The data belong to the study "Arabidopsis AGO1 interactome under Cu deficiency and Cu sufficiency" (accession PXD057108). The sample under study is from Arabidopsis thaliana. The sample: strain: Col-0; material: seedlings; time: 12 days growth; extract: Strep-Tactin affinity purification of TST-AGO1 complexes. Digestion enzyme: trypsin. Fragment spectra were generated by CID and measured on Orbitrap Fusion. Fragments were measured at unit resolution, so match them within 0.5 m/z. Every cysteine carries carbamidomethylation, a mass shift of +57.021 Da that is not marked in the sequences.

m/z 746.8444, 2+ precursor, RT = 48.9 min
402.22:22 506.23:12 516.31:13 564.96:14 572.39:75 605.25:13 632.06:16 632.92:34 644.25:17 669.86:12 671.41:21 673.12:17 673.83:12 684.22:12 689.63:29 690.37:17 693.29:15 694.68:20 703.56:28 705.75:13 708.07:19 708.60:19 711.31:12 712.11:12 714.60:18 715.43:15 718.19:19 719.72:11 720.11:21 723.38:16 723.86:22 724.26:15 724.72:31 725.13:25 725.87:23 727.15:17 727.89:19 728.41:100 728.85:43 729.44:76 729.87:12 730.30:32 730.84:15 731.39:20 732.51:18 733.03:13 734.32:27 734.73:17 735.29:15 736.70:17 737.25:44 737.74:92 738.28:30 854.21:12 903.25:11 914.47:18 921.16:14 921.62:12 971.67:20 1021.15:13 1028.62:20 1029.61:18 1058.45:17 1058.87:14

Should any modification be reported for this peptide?
None.

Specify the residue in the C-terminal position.
The residue is arginine (R).

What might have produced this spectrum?
CSGCGGWGVGLVQR (0.99)

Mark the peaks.
402.22  y3
572.39  y5
671.41  y6
728.41  y7
737.74  precursor-H2O++
914.47  y8
971.67  y9
1028.62  y10

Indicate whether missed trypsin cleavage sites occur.
None were missed.

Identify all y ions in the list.
y3, y5, y6, y7, y8, y9 and y10.

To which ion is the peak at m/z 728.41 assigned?
At m/z 728.41 the ion is y7, which denotes the last 7 residues (GVGLVQR), charge 1+.